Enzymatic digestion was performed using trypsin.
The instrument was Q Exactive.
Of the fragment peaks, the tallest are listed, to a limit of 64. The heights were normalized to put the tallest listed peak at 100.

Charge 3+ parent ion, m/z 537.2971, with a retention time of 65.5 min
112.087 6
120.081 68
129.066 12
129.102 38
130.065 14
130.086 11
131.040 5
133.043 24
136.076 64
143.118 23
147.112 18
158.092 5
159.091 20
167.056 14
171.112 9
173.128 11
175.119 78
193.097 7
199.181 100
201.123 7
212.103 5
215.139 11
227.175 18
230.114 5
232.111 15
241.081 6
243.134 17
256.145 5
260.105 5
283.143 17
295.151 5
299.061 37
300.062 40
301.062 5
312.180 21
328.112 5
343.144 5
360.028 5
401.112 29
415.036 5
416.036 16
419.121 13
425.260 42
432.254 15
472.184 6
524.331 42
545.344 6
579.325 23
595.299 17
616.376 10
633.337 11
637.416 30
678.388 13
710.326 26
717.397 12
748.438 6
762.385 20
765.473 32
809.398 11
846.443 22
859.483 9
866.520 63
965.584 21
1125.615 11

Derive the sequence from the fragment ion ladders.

Precursor record: m/z 537.2971 | charge 3+ | neutral mass 1608.869 Da.

y fragments, read from the C-terminus, starting with one water and one proton (19.018):
y1 175.119: +156.101 = R
y2 312.180: +137.061 = H
y3 425.260: +113.080 = L/I
y4 524.331: +99.071 = V
y5 637.416: +113.085 = L/I
y6 765.473: +128.057 = Q
y7 866.520: +101.047 = T
y8 965.584: +99.064 = V
y9 1125.615: +160.031 = C(+57.02)
Last y ion to MH+: 484.26 = residues not identified by this step

That gives <484.26>C(cam)VTQLVLHR; these steps do not settle the rest. L is written for L/I.

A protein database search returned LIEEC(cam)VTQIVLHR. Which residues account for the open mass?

LIEE accounts for the 484.26 gap (calc. 484.253).
Its calculated mass is 1608.866 Da, and the precursor gives 1608.869.

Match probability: 0.99
What each peak is: 175.119 y1 +R | 312.180 y2 +H | 425.260 y3 +L | 524.331 y4 +V | 637.416 y5 +I | 765.473 y6 +Q | 866.520 y7 +T | 965.584 y8 +V | 1125.615 y9 +C(cam) | 227.175 b2 +LI | 158.092 y1-NH3 | 295.151 y2-NH3 | 748.438 y6-NH3 | 199.181 a2 | 401.112 internal EEC(cam)-H2O | 419.121 internal EEC(cam) | 112.087 Imm-R-NH3 | 133.043 Imm-C(cam)